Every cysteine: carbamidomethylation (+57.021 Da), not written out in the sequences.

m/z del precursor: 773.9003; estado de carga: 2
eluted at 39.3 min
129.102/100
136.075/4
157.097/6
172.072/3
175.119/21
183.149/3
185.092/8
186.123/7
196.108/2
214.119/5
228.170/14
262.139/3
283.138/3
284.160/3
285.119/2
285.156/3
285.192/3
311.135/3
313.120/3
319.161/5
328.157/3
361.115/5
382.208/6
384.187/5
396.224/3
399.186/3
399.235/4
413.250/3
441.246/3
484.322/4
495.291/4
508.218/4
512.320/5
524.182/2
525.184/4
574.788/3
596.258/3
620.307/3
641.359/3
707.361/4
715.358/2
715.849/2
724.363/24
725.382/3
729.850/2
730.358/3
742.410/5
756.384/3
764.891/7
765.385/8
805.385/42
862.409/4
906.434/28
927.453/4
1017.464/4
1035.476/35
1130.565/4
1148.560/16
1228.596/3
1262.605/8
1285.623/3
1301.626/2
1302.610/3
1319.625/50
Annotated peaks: 175.119 y1 +R, 508.218 y4 +SMD, 805.385 y7 +PSL, 906.434 y8 +T, 1035.476 y9 +E, 1148.560 y10 +L, 574.788 y10^2, 1262.605 y11 +N, 1319.625 y12 +G, 724.363 y13^2 +K, 228.170 b2 +VK, 285.192 b3 +G, 399.235 b4 +N, 512.320 b5 +L, 641.359 b6 +E, 742.410 b7 +T, 1017.464 y9-H2O, 1301.626 y12-H2O, 1302.610 y12-NH3, 715.358 y13-H2O^2, 715.849 y13-NH3^2, 382.208 b4-NH3, 495.291 b5-NH3, 725.382 b7-NH3, 484.322 a5, 764.891 p-H2O^2, 765.385 p-NH3^2, 157.097 internal PS-CO, 172.072 internal GN, 185.092 internal PS, 186.123 internal KG, 285.156 internal GNL, 413.250 internal KGNL
Peptide: VKGNLETPSLSMDR (near certain)
PTMs: none
Monoisotopic mass: 1545.7821 Da
Precursor mass error: +2.6 ppm
Explained intensity: 63%
Backbone bonds with an ion: 9 of 13
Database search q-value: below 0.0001
Protein match: Cell shape determination protein CcmA (MXAN_7475, Q1CVJ5)
Species: Myxococcus xanthus
Measured neutral mass: 1545.786 Da
Residues whose order the peaks leave open: P8-L10, S11-D13

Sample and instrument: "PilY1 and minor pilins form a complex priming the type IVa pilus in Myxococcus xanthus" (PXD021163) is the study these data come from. The sample was prepared from Myxococcus xanthus DK 1622. Sample details: strain: DK1622 derivative. Proteolytic enzyme: trypsin. MS used: Q Exactive.